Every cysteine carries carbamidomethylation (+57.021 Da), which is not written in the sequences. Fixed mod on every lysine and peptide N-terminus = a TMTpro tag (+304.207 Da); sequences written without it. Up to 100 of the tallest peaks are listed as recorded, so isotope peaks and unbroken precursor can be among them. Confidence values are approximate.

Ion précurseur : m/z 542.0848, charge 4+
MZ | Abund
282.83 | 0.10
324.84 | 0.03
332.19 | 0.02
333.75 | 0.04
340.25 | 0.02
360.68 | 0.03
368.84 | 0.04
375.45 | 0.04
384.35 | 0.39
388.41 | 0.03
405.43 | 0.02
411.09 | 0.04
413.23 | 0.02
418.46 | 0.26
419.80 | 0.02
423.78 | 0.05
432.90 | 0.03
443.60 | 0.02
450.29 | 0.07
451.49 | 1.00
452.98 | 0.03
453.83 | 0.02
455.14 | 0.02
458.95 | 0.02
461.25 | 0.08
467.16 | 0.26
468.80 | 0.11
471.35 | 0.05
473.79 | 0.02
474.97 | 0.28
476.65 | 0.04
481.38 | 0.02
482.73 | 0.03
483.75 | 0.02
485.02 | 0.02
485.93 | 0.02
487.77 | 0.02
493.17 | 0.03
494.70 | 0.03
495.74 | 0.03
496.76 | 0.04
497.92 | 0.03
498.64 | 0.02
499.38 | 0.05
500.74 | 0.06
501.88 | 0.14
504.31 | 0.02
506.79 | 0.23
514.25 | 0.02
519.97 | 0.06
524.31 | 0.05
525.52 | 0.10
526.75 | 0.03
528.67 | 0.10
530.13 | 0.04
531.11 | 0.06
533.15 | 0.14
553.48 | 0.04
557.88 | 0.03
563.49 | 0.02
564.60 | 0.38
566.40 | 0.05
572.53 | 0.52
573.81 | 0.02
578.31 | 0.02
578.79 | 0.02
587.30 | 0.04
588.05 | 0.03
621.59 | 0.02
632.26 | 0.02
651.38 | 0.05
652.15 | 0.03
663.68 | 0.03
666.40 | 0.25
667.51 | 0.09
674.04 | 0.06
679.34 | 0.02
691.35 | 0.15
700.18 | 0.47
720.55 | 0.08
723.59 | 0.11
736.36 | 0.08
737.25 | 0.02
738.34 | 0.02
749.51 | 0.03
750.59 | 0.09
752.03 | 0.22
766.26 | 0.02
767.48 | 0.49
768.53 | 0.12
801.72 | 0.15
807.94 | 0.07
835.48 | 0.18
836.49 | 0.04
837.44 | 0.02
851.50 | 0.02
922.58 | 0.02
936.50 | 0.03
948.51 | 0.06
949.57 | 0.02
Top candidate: FTITPPSAQVVGVLK - 99%
Molecular formula: C89[13C]14H171N19[15N]4O26 | Precursor mass error: -0.7 ppm | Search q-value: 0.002 | Protein: F-actin-capping protein subunit alpha-1 (Capza1, P47753) | Residues: 179-193 | Organism: Mus musculus | Neutral mass: 2164.310 Da | Residues the ladder does not order: F1-T2, P5-V11
Marked peaks: 451.49 is y1; 767.48 is b4; 700.18 is y11^2; 384.35 is b4^2; 564.60 is y2; 666.40 is b3; 752.03 is b12^2; 801.72 is b13^2 or y5-H2O; 768.53 is b4 13C; 723.59 is b11^2; 282.83 is y2^2; 750.59 is y12^2; 667.51 is b3 13C; 720.55 is y4; 553.48 is b2; 663.68 is y3

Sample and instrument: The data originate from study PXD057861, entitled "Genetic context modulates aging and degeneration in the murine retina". The analysed material came from Mus musculus. Sample conditions: material: retina; mixed conditions: nine mouse strains at 4, 12 and 18 months, both sexes, plus pooled carrier channel. Protein digestion was performed with trypsin. Run on Orbitrap Eclipse, fragmented with CID. Low-resolution MS/MS; allow 0.5 m/z on fragment masses.